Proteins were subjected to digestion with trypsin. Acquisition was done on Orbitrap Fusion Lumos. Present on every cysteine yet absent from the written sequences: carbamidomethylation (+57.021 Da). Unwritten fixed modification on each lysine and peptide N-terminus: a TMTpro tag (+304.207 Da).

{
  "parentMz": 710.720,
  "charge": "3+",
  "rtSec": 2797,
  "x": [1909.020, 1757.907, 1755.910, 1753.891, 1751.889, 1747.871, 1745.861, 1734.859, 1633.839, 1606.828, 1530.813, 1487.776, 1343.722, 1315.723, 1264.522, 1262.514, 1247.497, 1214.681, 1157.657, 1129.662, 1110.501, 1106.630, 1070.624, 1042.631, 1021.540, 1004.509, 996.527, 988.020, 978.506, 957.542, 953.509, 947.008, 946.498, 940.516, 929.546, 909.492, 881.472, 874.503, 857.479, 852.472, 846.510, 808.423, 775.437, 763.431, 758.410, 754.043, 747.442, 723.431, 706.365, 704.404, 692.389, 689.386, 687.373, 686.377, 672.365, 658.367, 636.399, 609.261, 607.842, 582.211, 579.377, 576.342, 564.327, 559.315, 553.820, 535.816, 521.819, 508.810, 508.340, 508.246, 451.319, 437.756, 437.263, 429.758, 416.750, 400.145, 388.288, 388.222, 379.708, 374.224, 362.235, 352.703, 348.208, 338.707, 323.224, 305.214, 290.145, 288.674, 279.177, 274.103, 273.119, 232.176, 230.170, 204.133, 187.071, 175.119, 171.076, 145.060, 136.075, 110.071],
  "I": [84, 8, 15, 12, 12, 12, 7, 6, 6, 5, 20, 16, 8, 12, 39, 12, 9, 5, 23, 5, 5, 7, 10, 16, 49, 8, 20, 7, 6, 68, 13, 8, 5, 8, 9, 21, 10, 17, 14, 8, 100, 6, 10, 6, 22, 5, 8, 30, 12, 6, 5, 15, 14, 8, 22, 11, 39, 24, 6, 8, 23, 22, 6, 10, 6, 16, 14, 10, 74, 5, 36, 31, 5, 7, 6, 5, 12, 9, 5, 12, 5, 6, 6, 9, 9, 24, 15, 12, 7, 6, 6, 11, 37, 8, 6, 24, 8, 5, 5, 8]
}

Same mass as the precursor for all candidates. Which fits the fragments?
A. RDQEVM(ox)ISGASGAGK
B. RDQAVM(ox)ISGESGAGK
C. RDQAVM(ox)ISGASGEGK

B (RDQAVM(ox)ISGESGAGK). Number of matched b and y ions: 9 for A, 17 for B and 14 for C.

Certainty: 99%
Labelled peaks: 451.319 -> y1, 508.340 -> y2, 579.377 -> y3, 636.399 -> y4, 723.431 -> y5, 852.472 -> y6, 909.492 -> y7, 996.527 -> y8, 576.342 -> b2, 288.674 -> b2^2, 704.404 -> b3, 352.703 -> b3^2, 775.437 -> b4, 388.222 -> b4^2, 874.503 -> b5, 437.756 -> b5^2, 1021.540 -> b6, 559.315 -> b2-17, 687.373 -> b3-17, 758.410 -> b4-17, 379.708 -> b4-17^2, 857.479 -> b5-17, 957.542 -> b6-64, 1004.509 -> b6-17, 1070.624 -> b7-64, 1157.657 -> b8-64, 1214.681 -> b9-64, 1343.722 -> b10-64, 1487.776 -> b12-64, 747.442 -> a4, 846.510 -> a5, 689.386 -> prec-64^3, 273.119 -> internal SGAG, 274.103 -> internal SGE, 305.214 -> tag ion